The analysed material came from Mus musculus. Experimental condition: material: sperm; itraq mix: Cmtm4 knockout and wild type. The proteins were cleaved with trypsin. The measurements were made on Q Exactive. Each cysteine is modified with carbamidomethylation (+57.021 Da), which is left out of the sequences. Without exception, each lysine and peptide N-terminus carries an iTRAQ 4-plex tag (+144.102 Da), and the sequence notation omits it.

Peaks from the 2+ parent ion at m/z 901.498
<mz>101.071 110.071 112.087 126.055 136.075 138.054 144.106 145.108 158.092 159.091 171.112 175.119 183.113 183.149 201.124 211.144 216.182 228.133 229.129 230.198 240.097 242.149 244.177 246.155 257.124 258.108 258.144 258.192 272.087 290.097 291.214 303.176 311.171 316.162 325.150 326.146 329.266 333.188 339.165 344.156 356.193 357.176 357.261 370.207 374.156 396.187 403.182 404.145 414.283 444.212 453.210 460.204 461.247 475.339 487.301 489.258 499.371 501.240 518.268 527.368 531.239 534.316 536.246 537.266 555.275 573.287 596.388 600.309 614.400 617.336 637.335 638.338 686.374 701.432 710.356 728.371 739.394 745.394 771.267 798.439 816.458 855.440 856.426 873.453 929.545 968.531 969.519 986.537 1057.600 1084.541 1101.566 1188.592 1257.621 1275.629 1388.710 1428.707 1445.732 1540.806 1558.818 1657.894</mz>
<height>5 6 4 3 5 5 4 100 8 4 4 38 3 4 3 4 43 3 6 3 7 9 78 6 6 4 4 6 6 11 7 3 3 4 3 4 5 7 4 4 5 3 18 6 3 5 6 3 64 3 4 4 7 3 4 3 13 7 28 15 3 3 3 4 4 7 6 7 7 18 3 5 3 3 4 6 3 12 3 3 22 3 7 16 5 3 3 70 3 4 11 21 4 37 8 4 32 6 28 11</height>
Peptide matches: {"VIGLSSDLQQVGGASAR": 0.99}
Backbone bonds with an ion: 15 of 16
Order not fixed by the main ion series: G13-A14
Annotated peaks:
175.119	y1
246.155	y2
333.188	y3
461.247	y5
518.268	y6
617.336	y7
745.394	y8
873.453	y9
986.537	y10
1101.566	y11
1188.592	y12
1275.629	y13
1388.710	y14
1445.732	y15
1558.818	y16
244.177	b1
357.261	b2
414.283	b3
527.368	b4
614.400	b5
701.432	b6
816.458	b7
929.545	b8
1057.600	b9
158.092	y1-NH3
229.129	y2-NH3
316.162	y3-NH3
501.240	y6-NH3
600.309	y7-NH3
728.371	y8-NH3
855.440	y9-H2O
856.426	y9-NH3
968.531	y10-H2O
969.519	y10-NH3
1084.541	y11-NH3
1257.621	y13-H2O
1428.707	y15-NH3
1540.806	y16-H2O
596.388	b5-H2O
216.182	a1
329.266	a2
499.371	a4
171.112	int. IG
183.113	int. LS-H2O
201.124	int. LS
228.133	int. QV
242.149	int. LQ
257.124	int. QQ
258.144	int. GLS
272.087	int. SSD-H2O
290.097	int. SSD
356.193	int. QQV
357.176	int. DLQ
370.207	int. LQQ
403.182	int. LSSD
444.212	int. SDLQ
101.071	immonium Q
112.087	immonium R-NH3
145.108	intact tag